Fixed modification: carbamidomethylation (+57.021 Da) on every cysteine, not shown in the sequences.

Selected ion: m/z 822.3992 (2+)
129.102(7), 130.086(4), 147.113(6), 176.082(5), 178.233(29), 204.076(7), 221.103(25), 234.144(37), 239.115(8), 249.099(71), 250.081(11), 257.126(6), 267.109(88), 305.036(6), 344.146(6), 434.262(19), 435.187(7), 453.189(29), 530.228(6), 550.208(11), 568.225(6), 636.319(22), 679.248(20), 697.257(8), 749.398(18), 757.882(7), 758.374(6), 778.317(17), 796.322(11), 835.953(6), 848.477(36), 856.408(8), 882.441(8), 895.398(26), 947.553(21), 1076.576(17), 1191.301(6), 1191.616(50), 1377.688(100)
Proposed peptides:
  EHWDEVVLSDSISK, very high, 99%
Modified residues: none
Elemental formula: C72H110N18O26
Calculated monoisotopic mass: 1642.7839 Da
Matched intensity: 84%
Observed mass: 1642.784 Da
Ions assigned: 147.113 [y1]; 234.144 [y2]; 434.262 [y4]; 636.319 [y6]; 749.398 [y7]; 848.477 [y8]; 947.553 [y9]; 1076.576 [y10]; 1191.616 [y11]; 1377.688 [y12]; 757.882 [y13^2]; 267.109 [b2]; 453.189 [b3]; 568.225 [b4]; 697.257 [b5]; 796.322 [b6]; 895.398 [b7]; 129.102 [y1-H2O]; 130.086 [y1-NH3]; 249.099 [b2-H2O]; 550.208 [b4-H2O]; 679.248 [b5-H2O]; 778.317 [b6-H2O]; 239.115 [a2]; 344.146 [internal-DEV]; 530.228 [internal-WDEV]

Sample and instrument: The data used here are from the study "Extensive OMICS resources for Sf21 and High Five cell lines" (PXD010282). The study's record names Spodoptera frugiperda and Trichoplusia ni. Protease used: trypsin. Where isotope peaks gave a fragment's charge, it was converted to its singly charged m/z.